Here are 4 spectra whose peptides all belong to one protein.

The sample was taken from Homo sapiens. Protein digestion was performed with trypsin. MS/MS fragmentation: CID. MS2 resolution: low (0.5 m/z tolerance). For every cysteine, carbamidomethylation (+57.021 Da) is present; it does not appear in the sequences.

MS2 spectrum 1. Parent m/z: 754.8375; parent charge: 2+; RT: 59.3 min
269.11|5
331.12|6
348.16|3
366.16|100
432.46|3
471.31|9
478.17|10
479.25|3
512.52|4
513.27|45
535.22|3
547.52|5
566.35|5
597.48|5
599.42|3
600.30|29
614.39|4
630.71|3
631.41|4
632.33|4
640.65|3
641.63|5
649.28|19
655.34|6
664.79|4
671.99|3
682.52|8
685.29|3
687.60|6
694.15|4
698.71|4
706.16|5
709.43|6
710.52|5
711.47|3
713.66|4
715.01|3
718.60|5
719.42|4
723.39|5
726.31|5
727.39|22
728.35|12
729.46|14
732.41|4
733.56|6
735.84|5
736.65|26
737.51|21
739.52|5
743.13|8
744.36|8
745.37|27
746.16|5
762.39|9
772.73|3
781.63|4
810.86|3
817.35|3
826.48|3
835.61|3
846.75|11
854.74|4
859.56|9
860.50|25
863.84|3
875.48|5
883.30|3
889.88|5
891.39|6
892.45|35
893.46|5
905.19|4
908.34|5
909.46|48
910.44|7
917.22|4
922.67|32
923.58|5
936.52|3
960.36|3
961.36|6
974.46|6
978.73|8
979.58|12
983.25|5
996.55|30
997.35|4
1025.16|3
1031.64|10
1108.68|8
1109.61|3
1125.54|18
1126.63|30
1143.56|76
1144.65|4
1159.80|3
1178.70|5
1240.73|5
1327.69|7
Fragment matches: y2 269.11 | b3 331.12 | y3-18 348.16 | y3 366.16 | b4 478.17 | b4 13C 479.25 | y4 513.27 | b5 535.22 | y5 600.30 | b6 649.28 | y6-18 729.46 | b7-18 744.36 | b7-17 745.37 | b7 762.39 | y7 860.50 | b8-18 891.39 | b8-17 892.45 | b8-17 13C 893.46 | b8 909.46 | b8 13C 910.44 | y8 974.46 | b9 996.55 | b9 13C 997.35 | y9 1031.64 | b10-18 1125.54 | b10 1143.56 | b10 13C 1144.65 | b11 1240.73 | b12 1327.69
Rank 1: SQDFGNLFSFPSY
Estimated confidence: 99%
Other possibilities: -

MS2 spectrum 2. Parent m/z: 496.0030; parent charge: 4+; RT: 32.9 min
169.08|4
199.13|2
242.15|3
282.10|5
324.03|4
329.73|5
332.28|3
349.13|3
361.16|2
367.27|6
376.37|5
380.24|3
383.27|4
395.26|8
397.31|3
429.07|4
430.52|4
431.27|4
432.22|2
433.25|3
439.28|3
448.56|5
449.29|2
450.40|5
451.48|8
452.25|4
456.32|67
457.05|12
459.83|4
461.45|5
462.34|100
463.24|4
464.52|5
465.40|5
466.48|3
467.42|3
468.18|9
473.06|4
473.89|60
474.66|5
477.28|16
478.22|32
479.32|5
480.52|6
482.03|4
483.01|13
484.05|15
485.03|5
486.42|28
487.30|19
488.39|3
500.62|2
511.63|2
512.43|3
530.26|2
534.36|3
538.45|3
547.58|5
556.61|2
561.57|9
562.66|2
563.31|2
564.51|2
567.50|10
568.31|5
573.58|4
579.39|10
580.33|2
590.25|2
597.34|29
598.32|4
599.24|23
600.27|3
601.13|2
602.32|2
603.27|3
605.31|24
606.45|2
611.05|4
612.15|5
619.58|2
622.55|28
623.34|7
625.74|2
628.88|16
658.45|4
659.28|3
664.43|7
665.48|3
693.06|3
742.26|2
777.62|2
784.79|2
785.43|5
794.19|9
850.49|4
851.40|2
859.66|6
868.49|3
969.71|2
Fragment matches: b2 169.08 | b4 395.26 | y11-18(3+) 456.32 | y11(3+) 462.34 | b12(3+) or y8-18(2+) 473.89 | y8(2+) 483.01 | y5 563.31 | y14(3+) 567.50 | b6-18 or b15(3+) 579.39 | b6 597.34 | b6 13C 598.32 | y15(3+) 605.31 | y16(3+) 628.88 | y6 664.43 | y6 13C 665.48 | y13(2+) 794.19
Rank 1: PALISDYKEYHTDTTVK
Estimated confidence: 99%
Other possibilities: -

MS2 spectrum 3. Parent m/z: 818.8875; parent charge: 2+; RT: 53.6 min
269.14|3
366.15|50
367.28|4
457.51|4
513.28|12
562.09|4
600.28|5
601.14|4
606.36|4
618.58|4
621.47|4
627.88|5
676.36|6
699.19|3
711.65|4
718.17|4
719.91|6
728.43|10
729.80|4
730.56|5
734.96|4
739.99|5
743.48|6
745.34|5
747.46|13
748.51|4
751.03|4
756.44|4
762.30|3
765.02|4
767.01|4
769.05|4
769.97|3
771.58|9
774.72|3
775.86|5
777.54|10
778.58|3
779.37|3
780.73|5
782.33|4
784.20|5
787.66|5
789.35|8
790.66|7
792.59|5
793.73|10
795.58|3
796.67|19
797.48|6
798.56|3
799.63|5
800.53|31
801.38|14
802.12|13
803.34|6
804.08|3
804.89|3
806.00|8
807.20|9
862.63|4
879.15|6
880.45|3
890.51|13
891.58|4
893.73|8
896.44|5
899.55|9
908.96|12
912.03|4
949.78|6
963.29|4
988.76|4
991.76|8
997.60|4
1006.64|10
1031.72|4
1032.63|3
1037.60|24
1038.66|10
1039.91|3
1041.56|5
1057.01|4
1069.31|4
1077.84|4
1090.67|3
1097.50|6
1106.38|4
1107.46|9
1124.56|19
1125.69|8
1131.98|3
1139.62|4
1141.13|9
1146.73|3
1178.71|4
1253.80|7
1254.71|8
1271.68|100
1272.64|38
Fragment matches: y2 269.14 | y3 366.15 | y3 13C 367.28 | y4 513.28 | y5 600.28 | b5 606.36 | b13(2+) 728.43 | y6 747.46 | y6 13C 748.51 | b7 777.54 | b7 13C 778.58 | b8 890.51 | b8 13C 891.58 | b9 1037.60 | b9 13C 1038.66 | b10 1124.56 | b10 13C 1125.69 | y10 1178.71 | b11-17 1254.71 | b11 1271.68 | b11 13C 1272.64
Rank 1: KSQDFGNLFSFPSY
Estimated confidence: 99%
Other possibilities: -

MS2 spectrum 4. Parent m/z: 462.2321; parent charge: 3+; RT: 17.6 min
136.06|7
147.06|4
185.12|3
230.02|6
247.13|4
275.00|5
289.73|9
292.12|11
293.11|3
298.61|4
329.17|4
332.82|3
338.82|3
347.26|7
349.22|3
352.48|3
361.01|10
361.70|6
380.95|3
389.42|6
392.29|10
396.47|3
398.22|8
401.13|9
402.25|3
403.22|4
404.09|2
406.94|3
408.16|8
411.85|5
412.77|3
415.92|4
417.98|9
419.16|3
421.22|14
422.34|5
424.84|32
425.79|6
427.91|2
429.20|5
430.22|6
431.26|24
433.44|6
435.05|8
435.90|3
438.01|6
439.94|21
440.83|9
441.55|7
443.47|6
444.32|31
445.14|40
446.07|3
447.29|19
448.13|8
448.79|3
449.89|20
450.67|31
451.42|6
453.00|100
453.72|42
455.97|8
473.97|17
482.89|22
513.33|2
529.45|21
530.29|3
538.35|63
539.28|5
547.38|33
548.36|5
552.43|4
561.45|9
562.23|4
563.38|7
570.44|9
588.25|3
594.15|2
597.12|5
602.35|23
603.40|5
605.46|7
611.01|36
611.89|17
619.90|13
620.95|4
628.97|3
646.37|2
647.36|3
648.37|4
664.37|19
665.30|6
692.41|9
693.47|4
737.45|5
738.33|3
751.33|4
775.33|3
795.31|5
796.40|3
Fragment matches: b2 292.12 | y3 347.26 | y7(2+) 401.13 | b3 421.22 | b3 13C 422.34 | y4-17 431.26 | y8-18(2+) 473.97 | y8(2+) 482.89 | y9(2+) 547.38 | b9-18(2+) 561.45 | y5 563.38 | b9(2+) 570.44 | y10-18(2+) 602.35 | b10-18(2+) or y10(2+) 611.01 | b10(2+) 619.90 | y6 664.37 | y6 13C 665.30
Rank 1: YKEYHTDTTVK
Estimated confidence: 99%
Other possibilities: -

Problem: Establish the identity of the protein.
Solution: DNA topoisomerase 2-beta (TOP2B, Q02880).